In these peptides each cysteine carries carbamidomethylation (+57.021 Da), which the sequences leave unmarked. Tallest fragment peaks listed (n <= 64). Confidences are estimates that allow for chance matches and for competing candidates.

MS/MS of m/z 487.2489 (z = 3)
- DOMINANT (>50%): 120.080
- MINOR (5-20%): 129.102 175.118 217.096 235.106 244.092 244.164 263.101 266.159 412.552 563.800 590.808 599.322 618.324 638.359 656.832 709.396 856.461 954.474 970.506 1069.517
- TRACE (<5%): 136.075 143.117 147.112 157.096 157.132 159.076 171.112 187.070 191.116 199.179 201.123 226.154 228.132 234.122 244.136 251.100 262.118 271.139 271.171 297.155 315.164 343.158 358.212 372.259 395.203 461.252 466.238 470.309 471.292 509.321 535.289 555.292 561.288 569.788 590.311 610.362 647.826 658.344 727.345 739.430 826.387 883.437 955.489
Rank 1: FDAGVNFAEHKPK (firm, 99%)
Precursor mass error: -0.5 ppm | Matched intensity: 76% | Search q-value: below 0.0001 | Protein's organism: Caenorhabditis elegans | Observed mass: 1458.725 Da | Order not fixed by the main ion series: none
Labelled peaks: 120.080 imm. F; 129.102 y1-H2O; 147.112 y1; 157.096 int. GV; 159.076 int. DA-CO; 187.070 int. DA; 226.154 y2-H2O; 228.132 int. AGV; 234.122 int. NF-CO; 235.106 a2; 244.092 int. DAG; 244.164 y2; 262.118 int. NF; 263.101 b2; 266.159 int. HK; 271.139 int. GVN; 343.158 int. DAGV; 372.259 y3; 395.203 int. EHK; 466.238 int. AEHK; 509.321 y4; 535.289 y9++; 555.292 y10-NH3++; 563.800 y10++; 590.311 y11-H2O++; 590.808 y11-NH3++; 599.322 y11++; 638.359 y5; 647.826 y12-H2O++; 656.832 y12++; 709.396 y6; 856.461 y7; 970.506 y8

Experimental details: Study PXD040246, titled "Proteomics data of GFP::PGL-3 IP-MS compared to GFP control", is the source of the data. Biological source: Caenorhabditis elegans. The proteins were cleaved with trypsin. Which instrument and fragmentation? Orbitrap Exploris 480 and HCD.